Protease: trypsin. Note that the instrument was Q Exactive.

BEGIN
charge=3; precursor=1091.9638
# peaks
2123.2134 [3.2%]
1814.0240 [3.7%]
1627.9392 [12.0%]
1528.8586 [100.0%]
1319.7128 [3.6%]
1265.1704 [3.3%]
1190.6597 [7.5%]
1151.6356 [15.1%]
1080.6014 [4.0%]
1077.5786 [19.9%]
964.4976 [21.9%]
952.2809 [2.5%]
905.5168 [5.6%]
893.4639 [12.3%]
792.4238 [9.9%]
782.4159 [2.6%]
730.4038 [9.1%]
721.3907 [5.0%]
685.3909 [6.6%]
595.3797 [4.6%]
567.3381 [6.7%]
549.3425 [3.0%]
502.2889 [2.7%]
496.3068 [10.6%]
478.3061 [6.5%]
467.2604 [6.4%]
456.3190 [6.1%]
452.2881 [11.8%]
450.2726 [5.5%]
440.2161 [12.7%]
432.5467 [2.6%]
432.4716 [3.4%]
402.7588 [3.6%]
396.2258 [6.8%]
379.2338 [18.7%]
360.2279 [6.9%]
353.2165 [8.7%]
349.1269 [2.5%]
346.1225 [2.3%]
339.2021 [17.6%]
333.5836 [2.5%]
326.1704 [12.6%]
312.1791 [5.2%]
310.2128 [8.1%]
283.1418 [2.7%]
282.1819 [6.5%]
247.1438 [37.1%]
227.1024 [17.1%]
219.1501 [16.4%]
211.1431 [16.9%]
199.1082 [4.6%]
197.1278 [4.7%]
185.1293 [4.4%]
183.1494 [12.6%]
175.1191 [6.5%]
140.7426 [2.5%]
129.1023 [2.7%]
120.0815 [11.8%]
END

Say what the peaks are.
imm(F) 120.0815; y(1) 175.1191; internal-LP-CO 183.1494; internal-AL 185.1293; internal-VP 197.1278; internal-PE-CO 199.1082; internal-LP 211.1431; a(2) 219.1501; internal-PE 227.1024; b(2) 247.1438; internal-PAL 282.1819; internal-NPA 283.1418; internal-VLP 310.2128; y(2) 312.1791; internal-PEV 326.1704; internal-PLQ 339.2021; internal-PALA 353.2165; b(3) 360.2279; internal-NPAL 396.2258; internal-PEVN 440.2161; internal-PALAP 450.2726; internal-PLQL 452.2881; y(4) 496.3068; y(5) 567.3381; internal-PLVSVV 595.3797; b(6) 685.3909; y(6) 730.4038; b(7)-NH3 782.4159; y(7) 893.4639; y(8) 964.4976; y(9) 1077.5786; b(10) 1080.6014; b(11) 1151.6356; y(10) 1190.6597; y(13) 1528.8586; y(14) 1627.9392; y(16) 1814.0240; y(19) 2123.2134

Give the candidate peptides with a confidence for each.
FVLPEVNPALAPLVSVVPLQLIAYYAALHR 0.99